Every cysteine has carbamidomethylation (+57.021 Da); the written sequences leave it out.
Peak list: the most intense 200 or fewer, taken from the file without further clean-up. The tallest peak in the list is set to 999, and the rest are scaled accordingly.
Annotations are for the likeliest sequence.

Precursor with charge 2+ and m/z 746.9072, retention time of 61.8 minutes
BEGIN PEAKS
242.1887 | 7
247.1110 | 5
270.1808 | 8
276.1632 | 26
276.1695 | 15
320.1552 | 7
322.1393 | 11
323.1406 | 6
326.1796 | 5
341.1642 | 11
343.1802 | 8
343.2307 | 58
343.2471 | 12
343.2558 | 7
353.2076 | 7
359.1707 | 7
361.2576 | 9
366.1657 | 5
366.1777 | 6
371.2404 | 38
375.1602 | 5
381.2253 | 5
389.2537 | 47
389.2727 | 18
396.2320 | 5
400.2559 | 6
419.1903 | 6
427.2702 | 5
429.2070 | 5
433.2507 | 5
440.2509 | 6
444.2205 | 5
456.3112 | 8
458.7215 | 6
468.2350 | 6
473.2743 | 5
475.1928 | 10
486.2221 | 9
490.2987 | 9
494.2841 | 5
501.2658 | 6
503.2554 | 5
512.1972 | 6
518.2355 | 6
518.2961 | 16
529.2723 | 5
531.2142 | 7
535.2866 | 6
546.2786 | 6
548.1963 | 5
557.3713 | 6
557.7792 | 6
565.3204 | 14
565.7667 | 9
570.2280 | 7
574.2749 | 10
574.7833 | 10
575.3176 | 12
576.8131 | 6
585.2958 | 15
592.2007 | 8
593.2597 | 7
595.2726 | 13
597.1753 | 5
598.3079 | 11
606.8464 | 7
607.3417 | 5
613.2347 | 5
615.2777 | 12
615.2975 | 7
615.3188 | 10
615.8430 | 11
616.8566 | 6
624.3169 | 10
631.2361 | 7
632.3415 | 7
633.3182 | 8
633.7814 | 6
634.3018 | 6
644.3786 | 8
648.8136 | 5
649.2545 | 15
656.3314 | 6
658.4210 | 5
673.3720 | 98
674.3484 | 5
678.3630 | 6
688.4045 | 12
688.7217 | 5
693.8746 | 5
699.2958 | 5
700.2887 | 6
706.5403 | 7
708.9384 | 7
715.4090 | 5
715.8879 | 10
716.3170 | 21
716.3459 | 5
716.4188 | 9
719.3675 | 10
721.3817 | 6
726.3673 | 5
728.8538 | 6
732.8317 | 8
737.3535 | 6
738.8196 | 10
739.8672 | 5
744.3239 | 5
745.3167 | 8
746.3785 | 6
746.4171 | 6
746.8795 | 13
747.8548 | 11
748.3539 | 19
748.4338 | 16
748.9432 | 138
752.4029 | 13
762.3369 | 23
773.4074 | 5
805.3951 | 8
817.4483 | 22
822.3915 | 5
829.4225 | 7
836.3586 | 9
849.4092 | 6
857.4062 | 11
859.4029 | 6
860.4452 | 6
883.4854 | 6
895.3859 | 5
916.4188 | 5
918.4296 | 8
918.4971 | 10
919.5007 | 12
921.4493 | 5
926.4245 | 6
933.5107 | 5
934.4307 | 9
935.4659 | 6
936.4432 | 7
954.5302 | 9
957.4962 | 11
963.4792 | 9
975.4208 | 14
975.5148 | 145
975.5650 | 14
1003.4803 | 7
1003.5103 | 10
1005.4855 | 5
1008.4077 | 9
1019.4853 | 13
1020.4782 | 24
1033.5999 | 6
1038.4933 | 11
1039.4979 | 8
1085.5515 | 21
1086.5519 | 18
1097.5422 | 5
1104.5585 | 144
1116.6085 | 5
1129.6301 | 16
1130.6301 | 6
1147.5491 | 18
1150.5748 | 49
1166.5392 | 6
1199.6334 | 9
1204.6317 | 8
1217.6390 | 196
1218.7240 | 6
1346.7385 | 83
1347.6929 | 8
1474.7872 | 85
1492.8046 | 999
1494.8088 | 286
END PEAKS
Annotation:
y3: 343.2307
y6: 688.4045
y7: 817.4483
y8: 918.4971
y9: 975.5148
y10: 1104.5585
y11: 1217.6390
y12++: 673.3720
b2: 276.1695
b3: 389.2537
b4: 518.2961
b5: 575.3176
b8: 936.4432
b10: 1150.5748
b11++: 624.3169
y9-H2O: 957.4962
y11-H2O: 1199.6334
b3-H2O: 371.2404
b4-NH3: 501.2658
b8-H2O: 918.4296
b9-H2O: 1019.4853
b11-H2O++: 615.3188
a3: 361.2576
a4: 490.2987
prec: 1492.8046
Top hit: FKIEGTEMTLPVK
Conf.: 0.99
Molecular formula: C68H113N15O20S; Calculated mass: 1491.8007 Da; Error: -0.6 ppm; Explained intensity: 52%; Bonds covered: 10 of 12; Stretches of unproven order: T9-L10, V12-K13

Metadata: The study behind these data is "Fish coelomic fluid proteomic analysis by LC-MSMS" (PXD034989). For digestion, trypsin was used. Which instrument? timsTOF Pro.